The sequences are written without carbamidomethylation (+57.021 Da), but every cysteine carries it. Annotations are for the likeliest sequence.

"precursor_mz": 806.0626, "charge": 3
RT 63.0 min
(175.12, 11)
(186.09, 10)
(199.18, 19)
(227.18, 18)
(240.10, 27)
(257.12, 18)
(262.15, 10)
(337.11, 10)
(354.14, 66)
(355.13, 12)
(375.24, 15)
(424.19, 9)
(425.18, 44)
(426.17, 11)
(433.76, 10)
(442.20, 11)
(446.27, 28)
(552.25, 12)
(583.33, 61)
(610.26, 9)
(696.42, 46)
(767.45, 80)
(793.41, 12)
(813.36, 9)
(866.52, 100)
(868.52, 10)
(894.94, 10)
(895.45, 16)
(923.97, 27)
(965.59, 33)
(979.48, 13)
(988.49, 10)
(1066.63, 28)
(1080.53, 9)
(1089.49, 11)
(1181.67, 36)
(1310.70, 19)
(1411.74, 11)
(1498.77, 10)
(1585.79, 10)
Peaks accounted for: 175.12 -> y(1) +R, 262.15 -> y(2) +S, 375.24 -> y(3) +L, 446.27 -> y(4) +A, 583.33 -> y(5) +H, 696.42 -> y(6) +L, 767.45 -> y(7) +A, 866.52 -> y(8) +V, 433.76 -> y(8)++, 965.59 -> y(9) +V, 1066.63 -> y(10) +T, 1181.67 -> y(11) +D, 1310.70 -> y(12) +Q(+0.98), 1411.74 -> y(13) +T, 1498.77 -> y(14) +S, 1585.79 -> y(15) +S, 793.41 -> y(15)++, 895.45 -> y(17)++ +GF, 923.97 -> y(18)++ +G, 1080.53 -> y(21)++ +NAQ, 257.12 -> b(2) +QQ, 442.20 -> b(4) +NA, 979.48 -> y(19)-NH3++, 240.10 -> b(2)-NH3, 354.14 -> b(3)-NH3, 424.19 -> b(4)-H2O, 425.18 -> b(4)-NH3, 552.25 -> b(5)-H2O, 610.26 -> b(6)-NH3, 813.36 -> b(8)-H2O, 186.09 -> int NA
Possible peptides:
#1 QQNAQGGFSSTQ(+0.98)DTVVALHALSR (confidence 99%)
PTMs: deamidation on Q12
Chemical formula: C101H162N32O37
Monoisotopic mass: 2415.1779 Da
Error: -4.9 ppm
Protein match: Pregnancy zone protein (PZP, P20742)
Residues: 1247-1269
Organism: Homo sapiens
Observed mass: 2415.166 Da
Stretches of unproven order: N3-A4, G7-F8

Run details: The biological material was derived from Homo sapiens. Plasma proteomics of biologic-naive axial spondyloarthritis patients before and during treatment with the TNF inhibitor adalimumab, sampled at baseline, day 3-5, week 2 and week 14. Patients were classified as responders or non-responders by ASAS20 at week 14 to find markers of treatment effect and response. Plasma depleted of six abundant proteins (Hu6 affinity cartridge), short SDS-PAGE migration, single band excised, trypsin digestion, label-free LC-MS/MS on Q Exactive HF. Experimental condition: material: depleted plasma; treatment: adalimumab; clinical group: axial spondyloarthritis, responder. Proteins were digested with trypsin. Instrument: Q Exactive HF.